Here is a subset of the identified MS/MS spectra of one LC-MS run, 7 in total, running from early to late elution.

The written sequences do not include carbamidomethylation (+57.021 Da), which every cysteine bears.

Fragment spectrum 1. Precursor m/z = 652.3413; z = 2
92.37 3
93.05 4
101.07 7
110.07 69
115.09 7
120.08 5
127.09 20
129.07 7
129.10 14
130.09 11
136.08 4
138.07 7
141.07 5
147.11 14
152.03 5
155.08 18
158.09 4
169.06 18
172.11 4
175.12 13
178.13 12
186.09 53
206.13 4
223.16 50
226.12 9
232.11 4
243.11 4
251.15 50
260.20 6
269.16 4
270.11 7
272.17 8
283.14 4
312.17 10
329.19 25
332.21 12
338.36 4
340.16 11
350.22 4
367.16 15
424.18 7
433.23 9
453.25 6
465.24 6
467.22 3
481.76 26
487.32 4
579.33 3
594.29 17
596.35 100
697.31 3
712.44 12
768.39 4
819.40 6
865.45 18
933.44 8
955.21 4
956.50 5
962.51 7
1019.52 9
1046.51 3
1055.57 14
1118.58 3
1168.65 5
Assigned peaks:
- y1 +R, 175.12
- y3 +PG, 329.19
- y6 +PGL, 596.35
- y8 +GD, 768.39
- y9 +P, 865.45
- y9 2+, 433.23
- y10 +P, 962.51
- y10 2+, 481.76
- y11 +G, 1019.52
- b2 +GQ, 186.09
- y3-NH3, 312.17
- y6-NH3, 579.33
- b2-NH3, 169.06
- a2, 158.09
- internal-PGD, 270.11
- internal-PPGD, 367.16
- internal-PGDPG, 424.18
- immonium Q, 101.07
Sequences that fit:
1. GQVGPPGDPGLPGR (0.99)
Formula: C56H90N18O18
Taxon: Homo sapiens

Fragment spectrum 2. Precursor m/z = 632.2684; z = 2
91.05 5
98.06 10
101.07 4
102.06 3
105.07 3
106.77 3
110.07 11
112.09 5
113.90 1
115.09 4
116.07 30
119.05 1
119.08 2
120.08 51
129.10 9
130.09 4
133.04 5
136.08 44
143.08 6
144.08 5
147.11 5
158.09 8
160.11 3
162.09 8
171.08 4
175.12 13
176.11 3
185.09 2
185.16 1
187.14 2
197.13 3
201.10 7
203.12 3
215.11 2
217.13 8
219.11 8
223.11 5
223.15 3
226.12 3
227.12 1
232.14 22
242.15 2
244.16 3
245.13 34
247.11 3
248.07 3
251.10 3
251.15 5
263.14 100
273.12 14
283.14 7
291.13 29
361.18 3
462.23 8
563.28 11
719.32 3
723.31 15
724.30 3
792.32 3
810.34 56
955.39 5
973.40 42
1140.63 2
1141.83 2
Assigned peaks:
- y1 +R, 175.12
- y2 +G, 232.14
- y3 +E, 361.18
- y4 +T, 462.23
- y5 +T, 563.28
- y6 +C, 723.31
- y7 +S, 810.34
- y8 +Y, 973.40
- b2 +[Acetyl]-TF, 291.13
- y1-NH3, 158.09
- y2-NH3, 215.11
- y7-H2O, 792.32
- y8-H2O, 955.39
- b2-H2O, 273.12
- a1, 116.07
- a2, 263.14
- internal-YS-CO, 223.11
- internal-SC, 248.07
- internal-YS, 251.10
- immonium E, 102.06
- immonium R-NH3, 112.09
- immonium F, 120.08
- immonium C(cam), 133.04
- immonium Y, 136.08
Sequences that fit:
1. [Acetyl]-TFYSCTTEGR (0.99)
Formula: C53H78N14O20S
Taxon: Homo sapiens

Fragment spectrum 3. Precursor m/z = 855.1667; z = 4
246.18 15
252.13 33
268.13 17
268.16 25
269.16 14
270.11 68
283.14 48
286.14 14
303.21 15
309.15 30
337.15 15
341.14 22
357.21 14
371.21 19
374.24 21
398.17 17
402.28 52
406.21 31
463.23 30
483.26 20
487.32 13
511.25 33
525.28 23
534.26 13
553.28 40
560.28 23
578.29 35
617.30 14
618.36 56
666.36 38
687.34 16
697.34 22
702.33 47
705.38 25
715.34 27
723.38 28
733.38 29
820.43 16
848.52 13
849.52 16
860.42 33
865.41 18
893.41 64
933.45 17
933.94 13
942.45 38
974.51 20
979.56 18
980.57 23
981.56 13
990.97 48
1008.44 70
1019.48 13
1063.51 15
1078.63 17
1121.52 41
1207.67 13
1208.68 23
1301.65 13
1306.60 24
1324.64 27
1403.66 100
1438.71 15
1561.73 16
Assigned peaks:
- y2 +KR, 303.21
- y3 +V, 402.28
- y5 +TD, 618.36
- y6 +D, 733.38
- y7 +C, 893.41
- y8 +D, 1008.44
- y9 +I, 1121.52
- y11 +GQ, 1306.60
- y12 +P, 1403.66
- y12 2+, 702.33
- y14 +GT, 1561.73
- y16 2+ +PA, 865.41
- y18 2+ +PG, 942.45
- y19 2+ +P, 990.97
- y20 2+ +G, 1019.48
- b8, 715.34
- b12, 1063.51
- y18-H2O 2+, 933.45
- y18-NH3 2+, 933.94
- b8-H2O, 697.34
- a8, 687.34
- internal-PGP, 252.13
- internal-GLP, 268.16
- internal-PGD, 270.11
- internal-PGQ, 283.14
- internal-GPPG, 309.15
- internal-PGDA, 341.14
- internal-PGDAG, 398.17
- internal-PGPPG, 406.21
- internal-PGQID, 511.25
- internal-PGPPGF, 553.28
Sequences that fit:
1. GFPGDAGLPGPPGFLGPPGPAGTPGQIDCDTDVKR (0.90)
Formula: C151H229N41O48S
Taxon: Homo sapiens

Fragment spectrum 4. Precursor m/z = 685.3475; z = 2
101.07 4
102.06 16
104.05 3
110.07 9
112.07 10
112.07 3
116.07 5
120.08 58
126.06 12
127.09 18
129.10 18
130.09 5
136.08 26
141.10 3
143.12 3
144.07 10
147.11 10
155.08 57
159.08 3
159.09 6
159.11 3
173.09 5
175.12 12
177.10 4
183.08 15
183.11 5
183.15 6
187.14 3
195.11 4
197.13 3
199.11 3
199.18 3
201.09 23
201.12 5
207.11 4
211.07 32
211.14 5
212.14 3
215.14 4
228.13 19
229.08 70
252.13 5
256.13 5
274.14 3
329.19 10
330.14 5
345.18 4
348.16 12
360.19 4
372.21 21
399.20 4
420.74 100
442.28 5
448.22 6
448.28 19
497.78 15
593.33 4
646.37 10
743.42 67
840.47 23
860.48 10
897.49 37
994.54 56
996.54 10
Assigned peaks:
- y1 +R, 175.12
- y3 +GP, 329.19
- y4 +I, 442.28
- y6 +GF, 646.37
- y7 +P, 743.42
- y7 2+, 372.21
- y8 +P, 840.47
- y8 2+, 420.74
- y9 +G, 897.49
- y10 +P, 994.54
- y10 2+, 497.78
- b2 +[Acetyl]-EG, 229.08
- b2-H2O, 211.07
- a1, 144.07
- a2, 201.09
- a3, 348.16
- internal-PG-CO, 127.09
- internal-PG, 155.08
- internal-PP, 195.11
- internal-PGP, 252.13
- internal-FPGP, 399.20
- immonium E, 102.06
- immonium F, 120.08
Sequences that fit:
1. [Acetyl]-EGFPGPPGFIGPR (0.99)
Formula: C65H92N16O17
Taxon: Homo sapiens

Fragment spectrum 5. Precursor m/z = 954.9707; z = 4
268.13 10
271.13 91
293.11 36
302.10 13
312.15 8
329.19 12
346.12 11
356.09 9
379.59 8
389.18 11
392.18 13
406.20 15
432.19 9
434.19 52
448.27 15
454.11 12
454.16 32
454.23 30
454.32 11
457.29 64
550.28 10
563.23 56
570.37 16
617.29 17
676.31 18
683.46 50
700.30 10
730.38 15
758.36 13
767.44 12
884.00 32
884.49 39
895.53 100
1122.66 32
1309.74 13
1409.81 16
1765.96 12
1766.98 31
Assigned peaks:
- y4, 457.29
- y5 +L, 570.37
- y6 +L, 683.46
- y8 +PD, 895.53
- y8 2+, 448.27
- y10 +NI, 1122.66
- y13 +TSV, 1409.81
- y17, 1765.96
- b2 +[Acetyl]-VE, 271.13
- b3 +Y, 434.19
- b4 +E, 563.23
- b5 +L, 676.31
- a3, 406.20
- internal-EY, 293.11
- internal-EGD, 302.10
- internal-SEE, 346.12
- internal-PQY, 389.18
- internal-YLD, 392.18
- internal-PQYLD, 617.29
Sequences that fit:
1. [Acetyl]-VEYELSEEGDEPQYLDLPSTATSVNIPDLLPGRK (0.90)
Formula: C168H262N40O61
Taxon: Homo sapiens

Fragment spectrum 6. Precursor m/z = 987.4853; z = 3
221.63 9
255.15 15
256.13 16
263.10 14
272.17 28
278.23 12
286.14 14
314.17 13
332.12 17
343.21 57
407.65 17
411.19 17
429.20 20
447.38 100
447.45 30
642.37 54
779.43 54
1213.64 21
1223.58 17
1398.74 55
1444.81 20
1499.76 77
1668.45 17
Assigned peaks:
- y2 +PR, 272.17
- y3 +A, 343.21
- y5 +WI, 642.37
- y6 +H, 779.43
- y10, 1213.64
- y12 +AN, 1398.74
- y13 +T, 1499.76
- b3 +[Acetyl]-TGL, 314.17
- b4 +D, 429.20
- y2-NH3, 255.15
- b4-H2O, 411.19
- internal-PTG, 256.13
- internal-DF, 263.10
- internal-GLD, 286.14
Sequences that fit:
1. [Acetyl]-TGLDSPTGIDFSDITANSFTVHWIAPR (0.90)
Formula: C133H198N34O43
Taxon: Homo sapiens

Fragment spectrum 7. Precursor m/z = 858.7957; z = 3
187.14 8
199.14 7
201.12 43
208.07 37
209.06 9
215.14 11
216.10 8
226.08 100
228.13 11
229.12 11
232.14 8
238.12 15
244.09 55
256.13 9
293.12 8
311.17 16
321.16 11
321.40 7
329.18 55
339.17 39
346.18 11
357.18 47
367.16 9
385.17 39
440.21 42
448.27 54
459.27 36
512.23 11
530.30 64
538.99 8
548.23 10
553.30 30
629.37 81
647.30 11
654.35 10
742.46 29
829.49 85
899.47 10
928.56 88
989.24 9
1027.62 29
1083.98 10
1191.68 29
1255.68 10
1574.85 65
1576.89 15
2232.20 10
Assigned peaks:
- y2 +GR, 232.14
- y3 +N, 346.18
- y4 +L, 459.27
- y5 +A, 530.30
- y6 +V, 629.37
- y7 +I, 742.46
- y8 +S, 829.49
- y9 +V, 928.56
- y10 +V, 1027.62
- y15, 1574.85
- b2 +[Acetyl]-NS, 244.09
- b3 +I, 357.18
- b2-H2O, 226.08
- b3-H2O, 339.17
- b4-H2O, 440.21
- b5-H2O, 553.30
- b6-H2O, 654.35
- a2, 216.10
- a3, 329.18
- internal-IT-CO, 187.14
- internal-SI, 201.12
- internal-IT, 215.14
- internal-NL, 228.13
- internal-TPG-H2O, 238.12
- internal-TPG, 256.13
- internal-PGTE, 385.17
- internal-PGTEY, 548.23
- internal-PGTEYV, 647.30
Sequences that fit:
1. [Acetyl]-NSITLTNLTPGTEYVVSIVALNGR (0.99)
Formula: C113H188N30O38
Taxon: Homo sapiens

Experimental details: The specimen is from Homo sapiens. Proteins were cut into peptides with trypsin. Tandem mass spectra were obtained by HCD.